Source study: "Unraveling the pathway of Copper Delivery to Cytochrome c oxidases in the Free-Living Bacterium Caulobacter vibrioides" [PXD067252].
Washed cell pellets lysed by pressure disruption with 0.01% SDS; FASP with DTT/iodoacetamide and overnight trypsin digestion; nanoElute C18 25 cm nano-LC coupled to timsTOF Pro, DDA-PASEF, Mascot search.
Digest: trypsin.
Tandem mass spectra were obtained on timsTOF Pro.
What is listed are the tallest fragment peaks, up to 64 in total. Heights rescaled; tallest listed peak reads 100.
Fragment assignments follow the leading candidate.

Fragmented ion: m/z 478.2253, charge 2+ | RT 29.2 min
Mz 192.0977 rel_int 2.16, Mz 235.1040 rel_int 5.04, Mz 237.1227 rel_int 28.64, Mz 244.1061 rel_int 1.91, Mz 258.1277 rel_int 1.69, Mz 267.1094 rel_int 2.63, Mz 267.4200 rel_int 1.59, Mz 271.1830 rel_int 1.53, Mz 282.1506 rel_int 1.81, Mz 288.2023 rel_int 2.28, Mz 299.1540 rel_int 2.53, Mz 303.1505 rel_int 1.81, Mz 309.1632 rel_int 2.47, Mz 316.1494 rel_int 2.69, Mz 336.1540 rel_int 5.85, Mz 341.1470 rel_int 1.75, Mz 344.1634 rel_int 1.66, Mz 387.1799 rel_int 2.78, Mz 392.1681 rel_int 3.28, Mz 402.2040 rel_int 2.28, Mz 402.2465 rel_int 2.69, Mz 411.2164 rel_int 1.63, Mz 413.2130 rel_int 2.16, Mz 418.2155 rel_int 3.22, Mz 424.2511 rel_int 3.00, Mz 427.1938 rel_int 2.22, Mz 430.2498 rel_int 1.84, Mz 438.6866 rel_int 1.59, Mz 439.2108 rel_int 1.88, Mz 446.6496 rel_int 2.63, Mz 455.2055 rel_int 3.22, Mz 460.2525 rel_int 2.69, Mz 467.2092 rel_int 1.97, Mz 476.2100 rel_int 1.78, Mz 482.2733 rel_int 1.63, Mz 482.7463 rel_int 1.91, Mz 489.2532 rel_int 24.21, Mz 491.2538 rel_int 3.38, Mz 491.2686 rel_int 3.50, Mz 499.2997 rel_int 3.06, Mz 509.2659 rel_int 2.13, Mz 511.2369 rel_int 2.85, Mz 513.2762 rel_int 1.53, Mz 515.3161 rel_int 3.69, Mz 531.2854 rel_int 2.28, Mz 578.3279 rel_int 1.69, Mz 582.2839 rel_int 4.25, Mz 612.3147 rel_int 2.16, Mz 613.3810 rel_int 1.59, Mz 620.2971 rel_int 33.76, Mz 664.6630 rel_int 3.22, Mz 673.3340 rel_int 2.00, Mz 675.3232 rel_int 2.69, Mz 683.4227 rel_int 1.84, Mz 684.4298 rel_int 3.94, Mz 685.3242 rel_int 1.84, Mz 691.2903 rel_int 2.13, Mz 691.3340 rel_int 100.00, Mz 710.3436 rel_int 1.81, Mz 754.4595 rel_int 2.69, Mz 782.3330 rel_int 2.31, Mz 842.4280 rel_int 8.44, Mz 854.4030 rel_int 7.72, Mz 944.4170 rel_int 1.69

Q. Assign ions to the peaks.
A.
| m/z | ion |
|---|---|
| 418.2155 | y3 |
| 489.2532 | y4 |
| 620.2971 | y5 |
| 691.3340 | y6 |
| 854.4030 | y7 |
| 336.1540 | b3 |
| 237.1227 | a2 |
| 244.1061 | GW internal |

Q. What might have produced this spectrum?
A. TYAMAGWR
Confidence in the match: very strong

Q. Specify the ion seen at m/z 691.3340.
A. The ion observed at m/z 691.3340 is y6. It represents the last 6 residues (AMAGWR), charge 1+.

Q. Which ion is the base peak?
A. m/z 691.3340 represents y6, namely the last 6 residues (AMAGWR), charge 1+.

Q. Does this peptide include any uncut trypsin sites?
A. The peptide contains none.